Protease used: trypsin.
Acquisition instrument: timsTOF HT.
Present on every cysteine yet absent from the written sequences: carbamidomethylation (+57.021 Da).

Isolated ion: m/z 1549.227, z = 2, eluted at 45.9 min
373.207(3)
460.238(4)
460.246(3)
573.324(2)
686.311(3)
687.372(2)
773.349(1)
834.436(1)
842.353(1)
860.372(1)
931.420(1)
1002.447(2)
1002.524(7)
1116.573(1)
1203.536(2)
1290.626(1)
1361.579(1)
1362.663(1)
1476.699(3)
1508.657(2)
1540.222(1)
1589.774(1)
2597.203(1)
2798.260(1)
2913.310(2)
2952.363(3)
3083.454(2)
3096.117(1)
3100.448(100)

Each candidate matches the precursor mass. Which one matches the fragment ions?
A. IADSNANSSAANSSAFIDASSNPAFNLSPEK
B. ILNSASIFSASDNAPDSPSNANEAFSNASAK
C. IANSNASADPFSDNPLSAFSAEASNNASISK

IADSNANSSAANSSAFIDASSNPAFNLSPEK, listed as A. Per candidate, the matched b and y ions number 21 for A, 0 for B and 1 for C.

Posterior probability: 0.99
Ions assigned: [(373.207, "y3"), (460.238, "y4"), (573.324, "y5"), (686.311, "b7"), (687.372, "y6"), (773.349, "b8"), (834.436, "y7"), (842.353, "b9-H2O"), (860.372, "b9"), (931.420, "b10"), (1002.447, "b11"), (1002.524, "y9"), (1116.573, "y10"), (1203.536, "b13"), (1290.626, "y12"), (1361.579, "b15"), (1476.699, "y14"), (1508.657, "b16"), (1540.222, "precursor-H2O²⁺"), (1589.774, "y15"), (2597.203, "y26"), (2798.260, "y28"), (2913.310, "y29")]